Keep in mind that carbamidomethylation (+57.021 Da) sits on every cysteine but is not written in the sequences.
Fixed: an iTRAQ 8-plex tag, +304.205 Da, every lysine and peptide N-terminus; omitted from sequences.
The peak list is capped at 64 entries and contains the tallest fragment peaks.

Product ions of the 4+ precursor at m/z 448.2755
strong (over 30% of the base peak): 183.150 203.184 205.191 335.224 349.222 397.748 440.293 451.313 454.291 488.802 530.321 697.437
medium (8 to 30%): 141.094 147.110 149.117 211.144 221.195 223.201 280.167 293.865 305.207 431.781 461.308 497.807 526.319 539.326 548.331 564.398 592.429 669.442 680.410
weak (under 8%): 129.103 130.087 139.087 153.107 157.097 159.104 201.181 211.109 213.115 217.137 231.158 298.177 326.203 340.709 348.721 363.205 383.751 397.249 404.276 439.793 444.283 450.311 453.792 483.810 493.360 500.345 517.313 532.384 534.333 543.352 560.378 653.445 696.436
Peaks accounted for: {"y1": 451.313, "y2": 564.398, "b1": 461.308, "b1++": 231.158, "b2": 560.378, "b3": 697.437, "b3++": 349.222, "b4++": 397.748, "b5++": 454.291, "b6++": 497.807, "b7++": 548.331, "b2-NH3": 543.352, "b3-NH3": 680.410, "b3-NH3++": 340.709, "b6-H2O++": 488.802, "b7-H2O++": 539.326, "a2": 532.384, "a3": 669.442, "internal-PI-CO": 183.150, "internal-PI": 211.144, "internal-PIS": 298.177}
Shortlist:
  RVHPISTMIK - confident, 99%
Mods: only the fixed ones
Molecular formula: C66[13C]14H140N22[15N]2O19S
Mass error: -7.2 ppm
Matched intensity: 56%
Measured neutral mass: 1789.073 Da
Order not shown by the fragments: none

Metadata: The sample comes from Sus scrofa domesticus. The sample: run type: fraction series; strain: Duroc x Landrace x Large White crossbred; material: longissimus dorsi skeletal muscle; multiplexed diets: control (1.31% lysine), lysine deficiency (0.83% lysine), lysine rescue, pooled reference; fraction: 12. Digestion enzyme: trypsin. The instrument in this experiment was Orbitrap Fusion; ions were fragmented by HCD.